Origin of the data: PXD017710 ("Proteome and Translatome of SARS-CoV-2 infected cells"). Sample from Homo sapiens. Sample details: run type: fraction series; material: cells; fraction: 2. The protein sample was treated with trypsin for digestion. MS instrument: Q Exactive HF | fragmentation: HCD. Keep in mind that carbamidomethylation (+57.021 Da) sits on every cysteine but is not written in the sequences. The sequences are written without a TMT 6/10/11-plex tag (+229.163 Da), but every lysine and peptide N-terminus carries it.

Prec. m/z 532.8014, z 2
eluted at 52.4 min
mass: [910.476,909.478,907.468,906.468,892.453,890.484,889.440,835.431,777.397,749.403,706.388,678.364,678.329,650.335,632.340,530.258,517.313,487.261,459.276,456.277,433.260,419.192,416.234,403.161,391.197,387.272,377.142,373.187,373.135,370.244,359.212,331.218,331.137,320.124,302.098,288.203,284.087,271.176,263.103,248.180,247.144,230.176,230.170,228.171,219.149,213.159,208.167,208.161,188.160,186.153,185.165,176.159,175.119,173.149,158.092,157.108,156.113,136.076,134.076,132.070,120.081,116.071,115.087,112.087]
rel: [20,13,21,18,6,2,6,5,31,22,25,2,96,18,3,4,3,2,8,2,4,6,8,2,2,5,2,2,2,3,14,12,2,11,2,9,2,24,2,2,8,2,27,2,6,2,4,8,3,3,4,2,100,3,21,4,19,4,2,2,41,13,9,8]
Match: EGDFVLR (prob. 95%)
Modified residues: only the fixed ones
Matched intensity: 71%
Bond coverage: 5 of 6
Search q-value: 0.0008
Protein: Calpain-1 catalytic subunit (CAPN1, P07384)
Observed mass: 1063.588 Da
Peaks accounted for: 175.12 -> y1; 678.33 -> b4; 120.08 -> imm. F; 777.40 -> b5; 230.17 -> intact tag; 706.39 -> y6; 271.18 -> y2-NH3; 749.40 -> a5; 158.09 -> y1-NH3; 650.34 -> a4; 359.21 -> b1; 331.22 -> a1; 320.12 -> int(GDF); 288.20 -> y2; 247.14 -> int(FV); 112.09 -> imm. R-NH3; 416.23 -> b2; 219.15 -> int(FV-CO); 419.19 -> int(GDFV); 387.27 -> y3; 185.17 -> int(VL-CO); 157.11 -> y1-H2O; 517.31 -> y4-NH3; 632.34 -> y5-NH3; 370.24 -> y3-NH3; 213.16 -> int(VL); 890.48 -> b6; 263.10 -> int(DF)